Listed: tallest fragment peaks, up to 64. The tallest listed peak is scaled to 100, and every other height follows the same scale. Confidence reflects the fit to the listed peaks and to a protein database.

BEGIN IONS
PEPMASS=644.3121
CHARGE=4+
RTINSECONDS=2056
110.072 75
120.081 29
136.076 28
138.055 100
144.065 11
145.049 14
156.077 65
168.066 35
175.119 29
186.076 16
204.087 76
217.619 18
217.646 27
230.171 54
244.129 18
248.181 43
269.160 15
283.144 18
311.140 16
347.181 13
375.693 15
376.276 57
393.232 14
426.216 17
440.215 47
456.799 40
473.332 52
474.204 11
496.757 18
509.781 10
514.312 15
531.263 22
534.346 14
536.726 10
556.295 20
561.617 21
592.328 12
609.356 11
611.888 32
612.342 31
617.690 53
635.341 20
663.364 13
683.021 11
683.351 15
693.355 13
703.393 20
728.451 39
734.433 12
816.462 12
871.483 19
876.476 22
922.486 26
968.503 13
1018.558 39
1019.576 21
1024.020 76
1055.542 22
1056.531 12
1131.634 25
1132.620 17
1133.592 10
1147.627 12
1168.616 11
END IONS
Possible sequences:
1. [TMT6plex]-YYHGELSYLN[Glycan:HexNAc2Hex2]VTR [90%]
Chemical formula: C110[13C]4H173N22[15N]O44; Error: +3.2 ppm; Share of listed intensity explained: 43%; Bonds covered: 7 of 12; Neutral mass: 2573.219 Da; Stretches of unproven order: S7-T12
Peak annotations: 138.06 oxonium HexNAc fragment | 204.09 oxonium HexNAc | 1024.02 Y1 2+ | 110.07 H immonium | 230.17 whole tag | 440.22 b5 2+ | 168.07 oxonium HexNAc-2H2O | 175.12 y1 | 136.08 Y immonium | 922.49 Y0 2+ | 531.26 b7-H2O 2+ | 556.30 b2 | 496.76 b6 2+ | 186.08 oxonium HexNAc-H2O | 683.35 Y1 3+ 13C | 375.69 b4 2+ | 393.23 b1 | 347.18 b3 2+ | 693.36 b3 | 144.07 oxonium HexNAc fragment | 683.02 Y1 3+ | 1133.59 y10-H2O

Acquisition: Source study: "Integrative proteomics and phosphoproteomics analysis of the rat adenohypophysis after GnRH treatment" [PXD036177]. The sample was prepared from Rattus norvegicus. The study asks how gonadotropin-releasing hormone (GnRH) stimulation changes protein abundance and protein phosphorylation in the rat adenohypophysis, in relation to FSH synthesis and secretion. Male rats received a GnRH analog (gonadorelin) or served as negative controls, three pooled replicates per group. Samples were TMT-labelled, combined, fractionated by high-pH HPLC and analysed for the proteome and an IMAC-enriched phosphoproteome. Recorded for this sample: material: adenohypophysis; multiplexed conditions: negative control and GnRH (gonadorelin) treated. Cleaved with trypsin. Measured on Q Exactive HF (HCD).